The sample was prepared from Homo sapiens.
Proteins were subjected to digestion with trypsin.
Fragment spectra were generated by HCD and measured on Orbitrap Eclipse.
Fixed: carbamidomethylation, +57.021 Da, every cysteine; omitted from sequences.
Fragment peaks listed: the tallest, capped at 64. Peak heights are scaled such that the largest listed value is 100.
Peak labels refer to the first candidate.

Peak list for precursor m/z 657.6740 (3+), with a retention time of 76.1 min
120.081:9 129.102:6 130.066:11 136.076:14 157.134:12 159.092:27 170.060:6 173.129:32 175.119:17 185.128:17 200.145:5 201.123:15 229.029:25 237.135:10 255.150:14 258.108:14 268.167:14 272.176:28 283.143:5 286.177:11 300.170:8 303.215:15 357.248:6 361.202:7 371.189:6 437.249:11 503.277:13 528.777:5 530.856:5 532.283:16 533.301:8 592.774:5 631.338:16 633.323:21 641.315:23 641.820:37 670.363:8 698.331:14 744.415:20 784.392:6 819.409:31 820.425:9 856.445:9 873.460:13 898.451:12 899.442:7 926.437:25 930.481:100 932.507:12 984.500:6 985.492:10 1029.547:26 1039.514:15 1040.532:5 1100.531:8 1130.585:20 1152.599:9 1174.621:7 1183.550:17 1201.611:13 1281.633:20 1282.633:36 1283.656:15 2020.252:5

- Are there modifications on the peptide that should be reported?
  The answer is no.

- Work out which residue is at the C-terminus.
  It is arginine (R).

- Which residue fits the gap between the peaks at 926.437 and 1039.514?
  A gap of 113.077 fits leucine or isoleucine (L/I), residue mass 113.084.

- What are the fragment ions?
  175.119  y1 +R
303.215  y2 +K
532.283  y5 +GGD
633.323  y6 +T
819.409  y7 +W
932.507  y8 +L
1174.621  y10 +EI
237.135  b2 +HV
641.315  b5 +EFQ
698.331  b6 +G
926.437  b8 +VE
1039.514  b9 +I
1152.599  b10 +L
120.081  Imm-F
159.092  Imm-W

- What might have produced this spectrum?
  HVEFQGVEILWTGGDKR
Probability: 99%

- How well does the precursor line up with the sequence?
  Theoretical m/z = 657.6743, thus error = -0.4 ppm.

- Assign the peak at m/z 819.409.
  The annotation at m/z 819.409 is y7, which stands for the last 7 residues (WTGGDKR), charge 1+.

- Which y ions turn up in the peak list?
  y1, y2, y5, y6, y7, y8 and y10.

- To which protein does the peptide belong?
  PH and SEC7 domain-containing protein 3 (PSD3, Q9NYI0), residues 298 to 314.